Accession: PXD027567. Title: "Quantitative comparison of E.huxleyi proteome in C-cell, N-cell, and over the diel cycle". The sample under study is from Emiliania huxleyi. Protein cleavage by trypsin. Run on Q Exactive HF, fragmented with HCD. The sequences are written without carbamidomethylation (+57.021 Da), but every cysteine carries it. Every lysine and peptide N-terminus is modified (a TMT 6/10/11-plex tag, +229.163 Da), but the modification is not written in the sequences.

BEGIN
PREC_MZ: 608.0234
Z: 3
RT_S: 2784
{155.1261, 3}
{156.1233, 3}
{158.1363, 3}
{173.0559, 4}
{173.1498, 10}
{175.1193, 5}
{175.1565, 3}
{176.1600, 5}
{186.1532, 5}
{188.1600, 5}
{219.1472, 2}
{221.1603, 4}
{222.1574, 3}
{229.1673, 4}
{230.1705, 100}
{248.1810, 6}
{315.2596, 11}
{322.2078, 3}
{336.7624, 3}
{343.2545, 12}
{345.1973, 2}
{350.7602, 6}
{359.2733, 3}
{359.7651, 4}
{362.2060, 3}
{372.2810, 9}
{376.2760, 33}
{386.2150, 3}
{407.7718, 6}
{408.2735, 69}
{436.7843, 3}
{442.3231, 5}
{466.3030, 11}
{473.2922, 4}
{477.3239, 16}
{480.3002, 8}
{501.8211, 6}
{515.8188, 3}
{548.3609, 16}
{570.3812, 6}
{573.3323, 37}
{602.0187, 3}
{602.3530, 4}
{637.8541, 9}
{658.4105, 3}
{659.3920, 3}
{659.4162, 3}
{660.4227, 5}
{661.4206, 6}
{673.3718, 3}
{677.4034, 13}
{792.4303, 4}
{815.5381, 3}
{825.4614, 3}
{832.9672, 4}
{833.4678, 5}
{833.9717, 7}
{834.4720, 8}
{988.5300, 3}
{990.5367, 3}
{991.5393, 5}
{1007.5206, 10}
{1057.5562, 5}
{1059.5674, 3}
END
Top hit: IKDGSADEATK
Est. probability: 99%
Modifications: only the fixed ones; Theoretical neutral mass: 1821.0452 Da; Intensity explained: 67%; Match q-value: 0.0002; Protein: Histidine kinase/HSP90-like ATPase domain-containing protein (EMIHUDRAFT_449776, R1D521); Position in protein: 693-703; Organism: Emiliania huxleyi; Neutral mass: 1821.048 Da; Order taken from the database: none
Peak labels: intact tag at 230.1705, b3++ at 408.2735, b7++ at 573.3323, y1 at 376.2760, y3 at 548.3609, y2 at 477.3239, y4 at 677.4034, b1 at 343.2545, a1 at 315.2596, y8 at 1007.5206, b8++ at 637.8541, b5++ at 480.3002, b2++ at 350.7602, internal DG at 173.0559, internal KD at 473.2922, p-NH3+++ at 602.3530, y5 at 792.4303, b9++ at 673.3718, y4-H2O at 659.3920, b4++ at 436.7843, b3 at 815.5381, p-H2O+++ at 602.0187, b6++ at 515.8188